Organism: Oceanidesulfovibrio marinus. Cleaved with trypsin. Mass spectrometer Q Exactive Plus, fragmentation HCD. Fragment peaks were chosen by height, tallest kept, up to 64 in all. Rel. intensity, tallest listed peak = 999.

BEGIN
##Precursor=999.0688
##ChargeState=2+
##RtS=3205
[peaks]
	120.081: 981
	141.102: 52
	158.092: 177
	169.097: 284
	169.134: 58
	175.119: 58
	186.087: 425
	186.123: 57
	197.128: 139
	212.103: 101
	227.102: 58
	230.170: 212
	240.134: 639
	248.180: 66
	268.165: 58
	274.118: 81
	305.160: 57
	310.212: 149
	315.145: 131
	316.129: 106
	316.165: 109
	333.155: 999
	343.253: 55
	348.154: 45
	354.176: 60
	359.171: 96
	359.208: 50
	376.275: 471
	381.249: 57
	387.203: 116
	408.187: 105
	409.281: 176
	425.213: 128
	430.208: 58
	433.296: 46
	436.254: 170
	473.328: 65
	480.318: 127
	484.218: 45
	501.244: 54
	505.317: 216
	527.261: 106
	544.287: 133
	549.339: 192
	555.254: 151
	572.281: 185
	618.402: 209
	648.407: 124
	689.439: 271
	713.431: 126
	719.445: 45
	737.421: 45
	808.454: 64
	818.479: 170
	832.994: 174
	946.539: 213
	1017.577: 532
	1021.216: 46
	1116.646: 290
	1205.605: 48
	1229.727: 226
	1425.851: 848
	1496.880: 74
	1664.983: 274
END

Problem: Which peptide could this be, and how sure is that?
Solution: NAFPAAPVLVAQEALEK(+229.16)
Estimated confidence: firm, 99%

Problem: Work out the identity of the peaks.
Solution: [(376.275, "y1"), (505.317, "y2"), (618.402, "y3"), (689.439, "y4"), (818.479, "y5"), (946.539, "y6"), (1017.577, "y7"), (1116.646, "y8"), (1229.727, "y9"), (1425.851, "y11"), (713.431, "y11^2"), (1496.880, "y12"), (1664.983, "y14"), (832.994, "y14^2"), (186.087, "b2"), (333.155, "b3"), (430.208, "b4"), (501.244, "b5"), (572.281, "b6"), (315.145, "b3-H2O"), (316.129, "b3-NH3"), (484.218, "b5-NH3"), (555.254, "b6-NH3"), (158.092, "a2"), (305.160, "a3"), (544.287, "a6"), (141.102, "internal-PA-CO"), (169.097, "internal-PA"), (169.134, "internal-PV-CO"), (197.128, "internal-PV"), (240.134, "internal-PAA"), (268.165, "internal-APV"), (310.212, "internal-PVL"), (316.165, "internal-AFP"), (381.249, "internal-APVL"), (387.203, "internal-AFPA"), (409.281, "internal-PVLV"), (436.254, "internal-PAAPV"), (480.318, "internal-PVLVA"), (549.339, "internal-PAAPVL"), (120.081, "imm. F"), (230.170, "intact tag")]

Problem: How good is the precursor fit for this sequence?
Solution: With a calculated m/z of 999.0671, the error comes to +1.7 ppm.